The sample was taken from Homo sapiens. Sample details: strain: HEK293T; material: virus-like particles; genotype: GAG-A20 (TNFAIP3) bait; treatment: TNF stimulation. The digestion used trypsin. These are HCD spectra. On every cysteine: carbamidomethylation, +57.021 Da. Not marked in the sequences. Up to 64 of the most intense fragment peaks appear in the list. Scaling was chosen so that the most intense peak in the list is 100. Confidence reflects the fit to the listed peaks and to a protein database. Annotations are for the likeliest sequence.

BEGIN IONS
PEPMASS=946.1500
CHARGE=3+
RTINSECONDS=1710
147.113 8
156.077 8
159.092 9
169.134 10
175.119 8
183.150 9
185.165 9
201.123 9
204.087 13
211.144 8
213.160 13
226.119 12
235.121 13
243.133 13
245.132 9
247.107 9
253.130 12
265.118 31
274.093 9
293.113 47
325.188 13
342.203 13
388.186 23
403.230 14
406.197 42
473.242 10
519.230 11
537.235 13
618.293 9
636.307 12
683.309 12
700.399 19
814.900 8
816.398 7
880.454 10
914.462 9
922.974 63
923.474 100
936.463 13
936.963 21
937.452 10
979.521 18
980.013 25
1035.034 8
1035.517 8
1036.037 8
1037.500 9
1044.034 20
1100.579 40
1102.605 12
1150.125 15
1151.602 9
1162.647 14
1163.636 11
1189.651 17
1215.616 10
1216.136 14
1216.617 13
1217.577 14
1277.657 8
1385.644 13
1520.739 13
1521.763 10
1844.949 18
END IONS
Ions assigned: 147.11: y1 | 159.09: W immonium | 183.15: internal-IP-CO | 185.17: internal-VI-CO | 201.12: y2-NH3 | 211.14: internal-IP | 213.16: internal-VI | 243.13: internal-IE | 245.13: internal-LM | 265.12: a2 | 293.11: b2 | 325.19: internal-PVQ | 342.20: internal-VIE | 388.19: b3-H2O | 403.23: y4 | 406.20: b3 | 473.24: internal-MVIE | 519.23: b4-H2O | 537.24: b4 | 618.29: b5-H2O | 636.31: b5 | 816.40: y15-NH3^2 | 914.46: y17-NH3^2 | 922.97: y17^2 | 923.47: y17^2 isotope | 979.52: y18^2 | 1035.03: y19-H2O^2 | 1035.52: b18^2 | 1044.03: y19^2 | 1100.58: y20^2 | 1150.13: y21^2 | 1162.65: y11 | 1215.62: y22^2 | 1277.66: y12 | 1520.74: y14 | 1844.95: y17
Best match: EYLMVIEIPVQGWDHGTTHLINAAK with an M+1 precursor [fairly high, 90%]
PTMs: none | Elemental formula: C129H199N33O37S | Intensity explained: 66% | Precursor neutral mass: 2835.428 Da (M+1 peak)